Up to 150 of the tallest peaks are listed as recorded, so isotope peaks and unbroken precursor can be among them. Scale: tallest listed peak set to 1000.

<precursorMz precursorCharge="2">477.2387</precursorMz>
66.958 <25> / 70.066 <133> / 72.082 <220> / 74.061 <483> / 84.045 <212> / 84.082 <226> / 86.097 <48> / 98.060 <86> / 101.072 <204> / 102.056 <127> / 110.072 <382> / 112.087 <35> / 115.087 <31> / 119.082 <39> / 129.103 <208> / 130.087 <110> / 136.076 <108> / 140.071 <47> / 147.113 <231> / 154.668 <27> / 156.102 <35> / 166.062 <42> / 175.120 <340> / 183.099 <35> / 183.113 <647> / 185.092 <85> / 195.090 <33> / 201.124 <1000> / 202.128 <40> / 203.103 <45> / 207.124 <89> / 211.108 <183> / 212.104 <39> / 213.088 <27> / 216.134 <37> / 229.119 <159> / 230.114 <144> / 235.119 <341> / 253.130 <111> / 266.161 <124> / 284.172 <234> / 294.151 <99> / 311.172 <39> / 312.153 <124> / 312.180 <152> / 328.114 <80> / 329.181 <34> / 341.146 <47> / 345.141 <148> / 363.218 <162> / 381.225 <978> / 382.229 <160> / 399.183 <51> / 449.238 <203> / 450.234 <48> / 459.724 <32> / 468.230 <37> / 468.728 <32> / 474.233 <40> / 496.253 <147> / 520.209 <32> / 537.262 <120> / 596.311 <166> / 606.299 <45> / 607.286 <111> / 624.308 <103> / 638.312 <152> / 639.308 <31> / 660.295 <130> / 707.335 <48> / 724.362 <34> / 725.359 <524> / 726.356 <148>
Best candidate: EVTQDPHK (prob. 99%)
Modified residues: none
Intensity explained: 70%
Bonds covered: 6 of 7
Source protein: Ankyrin-2 (Ank2, Q8C8R3)
Location: 2273-2280
Organism: Mus musculus
Order not shown by the fragments: E1-V2
Peak identities: 201.124 is a2, 381.225 is y3, 725.359 is y6, 74.061 is imm(T), 110.072 is imm(H), 235.119 is PH internal, 284.172 is y2, 147.113 is y1, 84.082 is imm(K-NH3), 72.082 is imm(V), 84.045 is imm(E-H2O), 129.103 is y1-H2O, 101.072 is imm(Q), 211.108 is b2-H2O, 382.229 is y3 iso1, 229.119 is b2, 345.141 is TQD internal, 726.356 is y6 iso1, 496.253 is y4, 230.114 is TQ internal, 70.066 is imm(P), 102.056 is a1, 312.153 is b3-H2O, 266.161 is y2-H2O, 607.286 is y5-NH3, 130.087 is y1-NH3, 624.308 is y5, 207.124 is PH-CO internal, 185.092 is DP-CO internal, 341.146 is QDP internal, 606.299 is y5-H2O, 202.128 is a2 iso1, 311.172 is VTQ-H2O internal, 212.104 is TQ-H2O internal, 468.230 is precursor-H2O(2+), 329.181 is VTQ internal, 468.728 is precursor-H2O(2+) iso1, 213.088 is DP internal

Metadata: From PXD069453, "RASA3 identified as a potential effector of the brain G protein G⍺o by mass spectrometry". The sample originates from Mus musculus. Whole brain lysate pretreated with GDP or GTPγS; anti-Gαo or control IgG crosslinked-bead IP; short SDS-PAGE gel plug, in-gel trypsin digestion; nanoACQUITY UPLC C18, Q Exactive Plus DDA HCD. Sample details: material: whole brain lysate immunoprecipitate; treatment: anti-Gαo IP, GDP; dose: 100 µM nucleotide; extract: gel plug in-gel tryptic digest. The peptides come from proteins digested with trypsin. The instrument in this experiment was Q Exactive Plus.